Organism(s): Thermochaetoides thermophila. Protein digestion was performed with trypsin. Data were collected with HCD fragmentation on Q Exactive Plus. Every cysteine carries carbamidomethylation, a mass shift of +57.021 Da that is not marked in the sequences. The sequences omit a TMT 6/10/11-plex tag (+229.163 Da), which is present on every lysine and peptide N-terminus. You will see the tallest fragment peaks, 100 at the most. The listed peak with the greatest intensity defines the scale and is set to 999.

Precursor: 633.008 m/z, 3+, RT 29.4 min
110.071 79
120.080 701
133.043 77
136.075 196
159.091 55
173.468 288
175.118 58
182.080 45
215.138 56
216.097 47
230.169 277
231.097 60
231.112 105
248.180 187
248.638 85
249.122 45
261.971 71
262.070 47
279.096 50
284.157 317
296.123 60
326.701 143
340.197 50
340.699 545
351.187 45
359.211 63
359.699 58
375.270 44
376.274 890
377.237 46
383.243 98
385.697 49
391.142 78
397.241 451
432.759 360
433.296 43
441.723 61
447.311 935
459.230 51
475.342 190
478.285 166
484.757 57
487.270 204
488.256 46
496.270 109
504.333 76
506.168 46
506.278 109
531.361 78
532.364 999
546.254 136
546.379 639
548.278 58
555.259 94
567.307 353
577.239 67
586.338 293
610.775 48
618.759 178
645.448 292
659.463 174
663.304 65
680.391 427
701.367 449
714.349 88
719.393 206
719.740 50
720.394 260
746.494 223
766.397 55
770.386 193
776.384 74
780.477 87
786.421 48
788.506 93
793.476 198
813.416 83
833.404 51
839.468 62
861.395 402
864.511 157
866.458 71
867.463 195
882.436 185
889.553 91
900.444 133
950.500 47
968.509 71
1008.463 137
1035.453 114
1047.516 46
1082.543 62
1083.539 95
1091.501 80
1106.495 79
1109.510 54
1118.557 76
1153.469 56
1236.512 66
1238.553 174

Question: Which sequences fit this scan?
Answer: DAAVDCFTEIVAK
Estimated probability: 99%
Alternatives: -

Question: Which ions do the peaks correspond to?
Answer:
* 376.274 = y1+
* 447.311 = y2+
* 546.379 = y3+
* 659.463 = y4+
* 788.506 = y5+
* 889.553 = y6+
* 487.270 = b3+
* 586.338 = b4+
* 701.367 = b5+
* 861.395 = b6+
* 1008.463 = b7+
* 1109.510 = b8+
* 1238.553 = b9+
* 1091.501 = b8-H2O+
* 833.404 = a6+
* 120.080 = immonium F
* 133.043 = immonium C(cam)
* 230.169 = cleaved tag